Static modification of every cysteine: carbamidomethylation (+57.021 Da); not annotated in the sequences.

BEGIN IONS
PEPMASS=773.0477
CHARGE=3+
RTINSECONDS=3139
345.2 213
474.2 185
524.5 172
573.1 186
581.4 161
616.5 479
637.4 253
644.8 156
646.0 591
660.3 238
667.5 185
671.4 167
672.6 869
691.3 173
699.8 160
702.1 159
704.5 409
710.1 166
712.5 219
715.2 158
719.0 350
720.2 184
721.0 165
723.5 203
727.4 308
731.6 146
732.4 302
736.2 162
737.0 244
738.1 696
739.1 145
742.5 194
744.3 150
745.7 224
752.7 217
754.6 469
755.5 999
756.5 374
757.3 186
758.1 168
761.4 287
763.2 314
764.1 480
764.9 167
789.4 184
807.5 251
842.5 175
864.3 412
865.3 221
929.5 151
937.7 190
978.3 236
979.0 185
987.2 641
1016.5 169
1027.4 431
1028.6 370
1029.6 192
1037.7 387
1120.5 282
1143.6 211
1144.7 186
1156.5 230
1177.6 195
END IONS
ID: ILNHLITNQNEYCMEVTPK
Conf.: 99%
Modifications: only the fixed ones
Chemical formula: C100H161N27O32S2
Calculated monoisotopic mass: 2316.1242 Da
Order not shown by the fragments: I1-N8, C13-E15, P18-K19
What each peak is: b16^2 987.2 | b11^2 646.0 | y8 1027.4 | y7 864.3 | y6 or b6 704.5 | b17^2 1037.7 | b12^2 727.4 | y13^2 or b13^2 807.5 | y9 1156.5 | y7+i 865.3 | y3 345.2 | b15^2 937.7 | b9^2 524.5 | b10^2 581.4 | y11^2 699.8

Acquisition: Only two runs are present: one labelled as a control and one labelled 'PDSSalt', probably a salt treatment or a different sample type. The protein sample was treated with trypsin for digestion. Note that fragmentation was by CID. Fragments were measured at unit resolution, so match them within 0.5 m/z.